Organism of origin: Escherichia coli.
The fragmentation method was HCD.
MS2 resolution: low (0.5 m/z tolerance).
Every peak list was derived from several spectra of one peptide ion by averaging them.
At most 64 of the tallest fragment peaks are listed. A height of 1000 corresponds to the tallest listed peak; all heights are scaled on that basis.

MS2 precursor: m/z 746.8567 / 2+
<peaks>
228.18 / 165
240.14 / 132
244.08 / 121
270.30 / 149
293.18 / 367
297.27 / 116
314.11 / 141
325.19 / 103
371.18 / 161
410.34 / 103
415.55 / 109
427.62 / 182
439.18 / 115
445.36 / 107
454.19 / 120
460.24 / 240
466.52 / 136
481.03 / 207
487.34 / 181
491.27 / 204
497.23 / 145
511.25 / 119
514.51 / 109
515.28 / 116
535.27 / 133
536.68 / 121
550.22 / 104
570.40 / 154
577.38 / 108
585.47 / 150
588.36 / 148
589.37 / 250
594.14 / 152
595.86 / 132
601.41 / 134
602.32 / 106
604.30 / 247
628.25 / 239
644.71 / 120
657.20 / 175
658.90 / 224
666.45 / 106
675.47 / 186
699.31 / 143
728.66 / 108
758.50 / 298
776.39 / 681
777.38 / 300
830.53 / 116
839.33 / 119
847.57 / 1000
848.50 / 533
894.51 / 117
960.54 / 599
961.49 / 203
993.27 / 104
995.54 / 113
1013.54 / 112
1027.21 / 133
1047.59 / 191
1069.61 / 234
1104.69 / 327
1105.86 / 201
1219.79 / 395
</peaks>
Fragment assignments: 847.57 y8 | 776.39 y7 | 960.54 y9 | 848.50 y8 isotope | 1219.79 y12 | 1104.69 y11 | 777.38 y7 isotope | 604.30 y5 | 628.25 b7-H2O | 481.03 y9++ | 491.27 y4 | 961.49 y9 isotope | 1105.86 y11 isotope | 1047.59 y10 | 675.47 y6 | 371.18 b4-H2O | 699.31 b8-H2O | 515.28 b6-H2O
Hits: {"N[+0.9840]GTDGSLATAINAMR": "99%"}
Modified residues: deamidation on N1; Calculated mass: 1491.6988 Da; Intensity explained: 47%; Protein match: Phospho-2-dehydro-3-deoxyheptonate aldolase, Tyr-sensitive (aroF, P00888); Protein's organism: Escherichia coli; Order taken from the database: N1-T3, N12-R15